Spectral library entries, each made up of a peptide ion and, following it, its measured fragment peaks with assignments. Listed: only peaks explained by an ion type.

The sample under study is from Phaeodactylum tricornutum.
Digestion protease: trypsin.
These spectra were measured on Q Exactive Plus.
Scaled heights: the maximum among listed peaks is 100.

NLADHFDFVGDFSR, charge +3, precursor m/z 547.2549
[120.080:79] imm. F;[158.091:9] y1-NH3
[175.118:31] y1;[200.138:68] a2
[225.098:3] internal-DH-CO;[228.133:13] b2
[235.105:7] internal-FS;[245.123:11] y2-NH3
[253.092:13] internal-DH;[257.138:7] internal-HF-CO
[262.149:8] y2;[263.100:2] internal-FD
[285.133:5] internal-HF;[299.170:6] b3
[324.128:22] internal-ADH;[391.206:3] y3-H2O
[392.191:5] y3-NH3;[400.159:11] internal-DHF
[409.217:65] y3;[419.192:2] internal-DFVG
[471.195:4] internal-ADHF;[515.186:7] internal-DHFD
[524.245:12] y4;[551.255:5] b5
[564.240:4] y5-NH3;[581.265:100] y5
[613.779:6] y10^2;[680.331:18] y6
[698.318:5] b6;[706.814:4] y12^2
[796.322:8] b7-NH3;[813.346:15] b7
[827.401:22] y7;[942.428:24] y8
[960.413:9] b8;[1089.495:25] y9
Conf.: firm, 99%

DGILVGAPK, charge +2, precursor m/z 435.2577
[70.066:12] imm. P;[72.081:11] imm. V
[84.081:7] imm. K-NH3;[86.097:100] imm. L/I
[88.040:4] a1;[101.108:1] imm. K
[129.102:12] y1-H2O;[130.086:2] y1-NH3
[143.118:6] internal-GI-CO;[145.061:3] a2
[147.112:6] y1;[169.096:1] internal-AP
[171.112:1] internal-GI;[173.055:4] b2
[185.164:4] internal-LV-CO;[199.180:3] internal-IL-CO
[213.159:2] internal-LV;[226.154:6] y2-H2O
[227.176:1] internal-IL;[244.165:32] y2
[258.144:4] a3;[270.181:4] internal-LVG
[286.139:8] b3;[315.202:2] y3
[341.217:1] internal-LVGA;[372.223:10] y4
[471.291:9] y5;[584.374:12] y6
[608.337:2] b7-H2O
Conf.: firm, 99%